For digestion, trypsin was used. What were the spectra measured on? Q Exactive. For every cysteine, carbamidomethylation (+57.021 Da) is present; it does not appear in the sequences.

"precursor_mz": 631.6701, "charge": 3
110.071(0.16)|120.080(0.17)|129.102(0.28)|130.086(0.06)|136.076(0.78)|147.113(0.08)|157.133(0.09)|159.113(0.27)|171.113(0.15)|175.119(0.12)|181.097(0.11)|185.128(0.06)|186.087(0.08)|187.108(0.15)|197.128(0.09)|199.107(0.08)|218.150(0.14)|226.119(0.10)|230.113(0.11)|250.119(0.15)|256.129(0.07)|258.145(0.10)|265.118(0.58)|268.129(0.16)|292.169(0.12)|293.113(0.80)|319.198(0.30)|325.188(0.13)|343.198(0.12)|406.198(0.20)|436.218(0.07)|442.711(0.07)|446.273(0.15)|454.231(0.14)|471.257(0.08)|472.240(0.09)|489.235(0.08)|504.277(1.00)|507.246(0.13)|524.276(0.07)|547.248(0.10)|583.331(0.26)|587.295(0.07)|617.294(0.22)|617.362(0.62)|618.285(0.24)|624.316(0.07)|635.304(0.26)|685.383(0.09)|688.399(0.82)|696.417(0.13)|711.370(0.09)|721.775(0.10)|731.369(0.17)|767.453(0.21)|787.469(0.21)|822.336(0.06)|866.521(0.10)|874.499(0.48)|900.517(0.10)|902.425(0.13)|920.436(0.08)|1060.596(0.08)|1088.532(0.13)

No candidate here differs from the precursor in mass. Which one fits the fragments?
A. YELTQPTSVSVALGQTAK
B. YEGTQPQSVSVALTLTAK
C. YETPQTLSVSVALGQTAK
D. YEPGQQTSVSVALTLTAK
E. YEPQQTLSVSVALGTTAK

Answer: A

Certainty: confident
Explained peaks:
- 129.10: y1-18
- 130.09: y1-17
- 136.08: immonium Y
- 147.11: y1
- 157.13: int AL-28
- 159.11: int SV-28
- 171.11: int VA
- 181.10: int PT-18
- 185.13: int AL
- 186.09: int GQ
- 187.11: int SV
- 199.11: int PT
- 218.15: y2
- 226.12: int QP
- 230.11: int TQ
- 258.15: int SVA
- 265.12: a2
- 293.11: b2
- 319.20: y3
- 325.19: int LTQ-18
- 343.20: int LTQ
- 406.20: b3
- 472.24: int ELTQ
- 489.24: b4-18
- 504.28: y5
- 507.25: b4
- 617.29: b5-18
- 617.36: y6
- 635.30: b5
- 688.40: y7
- 787.47: y8
- 874.50: y9
- 902.43: b8-18
- 920.44: b8
- 1060.60: y11
- 1088.53: b10-18